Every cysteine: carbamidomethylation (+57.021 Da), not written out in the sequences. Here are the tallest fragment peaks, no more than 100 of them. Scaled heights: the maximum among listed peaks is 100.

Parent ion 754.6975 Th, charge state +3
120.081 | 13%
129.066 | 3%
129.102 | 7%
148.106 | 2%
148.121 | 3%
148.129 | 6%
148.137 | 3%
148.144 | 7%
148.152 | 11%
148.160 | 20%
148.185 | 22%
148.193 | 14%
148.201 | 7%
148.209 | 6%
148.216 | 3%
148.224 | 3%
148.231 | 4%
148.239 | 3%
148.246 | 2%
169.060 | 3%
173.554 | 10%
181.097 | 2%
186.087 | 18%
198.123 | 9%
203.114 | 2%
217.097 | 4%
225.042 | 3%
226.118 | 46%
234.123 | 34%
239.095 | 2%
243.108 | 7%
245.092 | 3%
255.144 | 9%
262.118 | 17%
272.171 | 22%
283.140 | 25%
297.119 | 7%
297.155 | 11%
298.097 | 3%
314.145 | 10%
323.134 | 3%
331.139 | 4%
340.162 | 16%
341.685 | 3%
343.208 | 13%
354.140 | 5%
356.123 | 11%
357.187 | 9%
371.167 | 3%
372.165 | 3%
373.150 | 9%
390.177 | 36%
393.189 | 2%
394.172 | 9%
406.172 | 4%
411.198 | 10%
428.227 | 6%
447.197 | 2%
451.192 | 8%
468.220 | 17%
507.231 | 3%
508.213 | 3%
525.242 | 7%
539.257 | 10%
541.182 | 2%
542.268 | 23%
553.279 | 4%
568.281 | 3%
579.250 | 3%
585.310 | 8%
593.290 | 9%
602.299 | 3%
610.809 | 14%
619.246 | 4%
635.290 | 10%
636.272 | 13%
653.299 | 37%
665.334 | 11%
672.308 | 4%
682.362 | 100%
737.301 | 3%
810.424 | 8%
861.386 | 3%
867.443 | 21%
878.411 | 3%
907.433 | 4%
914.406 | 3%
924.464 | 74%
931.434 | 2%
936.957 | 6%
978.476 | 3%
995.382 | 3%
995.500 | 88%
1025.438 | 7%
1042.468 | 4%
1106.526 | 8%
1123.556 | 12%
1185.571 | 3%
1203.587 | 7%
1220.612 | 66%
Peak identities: 272.171 -> y2, 343.208 -> y3, 585.310 -> y5, 682.362 -> y6, 341.685 -> y6^2, 810.424 -> y7, 867.443 -> y8, 924.464 -> y9, 995.500 -> y10, 1123.556 -> y11, 1220.612 -> y12, 610.809 -> y12^2, 936.957 -> y19^2, 262.118 -> b2, 390.177 -> b3, 672.308 -> b6, 914.406 -> b9, 1042.468 -> b10, 255.144 -> y2-NH3, 568.281 -> y5-NH3, 665.334 -> y6-NH3, 907.433 -> y9-NH3, 978.476 -> y10-NH3, 1106.526 -> y11-NH3, 1203.587 -> y12-NH3, 602.299 -> y12-NH3^2, 245.092 -> b2-NH3, 372.165 -> b3-H2O, 373.150 -> b3-NH3, 1025.438 -> b10-NH3, 234.123 -> a2, 129.066 -> internal AG, 186.087 -> internal GQ, 198.123 -> internal QP-CO, 226.118 -> internal QP, 243.108 -> internal NQ, 283.140 -> internal QPG, 297.155 -> internal PQA, 314.145 -> internal QGQ, 340.162 -> internal QPN, 371.167 -> internal GQGQ, 411.198 -> internal QPGQ, 468.220 -> internal QPNQ, 525.242 -> internal PGQGQG, 539.257 -> internal PQAGGQ, 120.081 -> imm(F)
Hits:
#1 NFQPGQGQGQPQAGGQPNQAPR: 99%
Formula: C94H144N34O32
Calculated mass: 2261.0686 Da
Precursor mass error: +0.9 ppm
Intensity explained: 70%
Bond coverage: 14 of 21
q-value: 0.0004

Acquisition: The enzyme used for digestion was trypsin. Tandem mass spectra were obtained on Orbitrap Fusion.